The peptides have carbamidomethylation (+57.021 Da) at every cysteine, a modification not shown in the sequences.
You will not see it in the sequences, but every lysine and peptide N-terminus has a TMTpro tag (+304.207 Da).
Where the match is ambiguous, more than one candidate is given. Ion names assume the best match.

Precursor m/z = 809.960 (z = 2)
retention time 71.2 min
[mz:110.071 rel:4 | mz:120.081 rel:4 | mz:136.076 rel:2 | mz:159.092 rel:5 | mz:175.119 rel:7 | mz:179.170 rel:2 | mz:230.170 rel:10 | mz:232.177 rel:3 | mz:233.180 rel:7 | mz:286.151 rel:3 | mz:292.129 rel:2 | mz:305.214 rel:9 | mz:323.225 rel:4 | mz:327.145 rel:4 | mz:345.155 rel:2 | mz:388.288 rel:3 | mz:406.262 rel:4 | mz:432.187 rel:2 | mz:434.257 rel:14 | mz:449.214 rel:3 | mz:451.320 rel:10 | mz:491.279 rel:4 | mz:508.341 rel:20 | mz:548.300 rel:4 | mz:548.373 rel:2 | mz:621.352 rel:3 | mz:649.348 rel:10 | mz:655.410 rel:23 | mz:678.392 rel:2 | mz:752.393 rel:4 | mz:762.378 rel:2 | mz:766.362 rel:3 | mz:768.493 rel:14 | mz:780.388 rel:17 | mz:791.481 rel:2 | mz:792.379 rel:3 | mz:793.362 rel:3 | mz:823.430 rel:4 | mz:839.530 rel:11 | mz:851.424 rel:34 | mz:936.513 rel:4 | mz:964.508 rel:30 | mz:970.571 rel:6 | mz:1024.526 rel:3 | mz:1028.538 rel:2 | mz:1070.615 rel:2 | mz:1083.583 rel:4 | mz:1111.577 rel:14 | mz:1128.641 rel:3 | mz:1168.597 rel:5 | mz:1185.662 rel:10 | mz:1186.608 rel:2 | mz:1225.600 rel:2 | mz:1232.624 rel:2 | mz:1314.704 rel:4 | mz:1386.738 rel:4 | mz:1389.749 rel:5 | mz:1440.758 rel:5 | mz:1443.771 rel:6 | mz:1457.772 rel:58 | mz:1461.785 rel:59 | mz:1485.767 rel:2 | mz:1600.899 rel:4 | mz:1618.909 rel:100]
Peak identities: y1 +K 451.320, y2 +G 508.341, y3 +F 655.410, y4 +L 768.493, y5 +A 839.530, y6 +M 970.571, y8 +GT 1128.641, y9 +G 1185.662, b1 +E 434.257, b2 +G 491.279, b3 +G 548.300, b4 +T 649.348, b5 +M 780.388, b6 +A 851.424, b7 +L 964.508, b8 +F 1111.577, b9 +G 1168.597, b5-H2O 762.378, a1 406.262, a4 621.352, a5 752.393, a6 823.430, a7 936.513, a8 1083.583, p 1618.909, immonium F 120.081, whole tag 305.214
Proposed peptide: EGGTMALFGK (0.99)
Modifications: only the fixed ones; Formula: C60[13C]14H121N13[15N]4O20S; Share of listed intensity explained: 60%; Bonds covered: 9 of 9; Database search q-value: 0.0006; Precursor neutral mass: 1617.905 Da; Order not fixed by the main ion series: none

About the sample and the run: Taxonomy: Rattus norvegicus. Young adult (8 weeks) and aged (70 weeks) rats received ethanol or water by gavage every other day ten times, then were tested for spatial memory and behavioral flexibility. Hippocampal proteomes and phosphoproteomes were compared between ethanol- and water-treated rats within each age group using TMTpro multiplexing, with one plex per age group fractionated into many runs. Experimental condition: material: hippocampus; time: aged (70 weeks old at start); tmt mix: ethanol gavage and water gavage rats; fraction: 11. Proteolysis was carried out with trypsin. Source instrument: Q Exactive HF.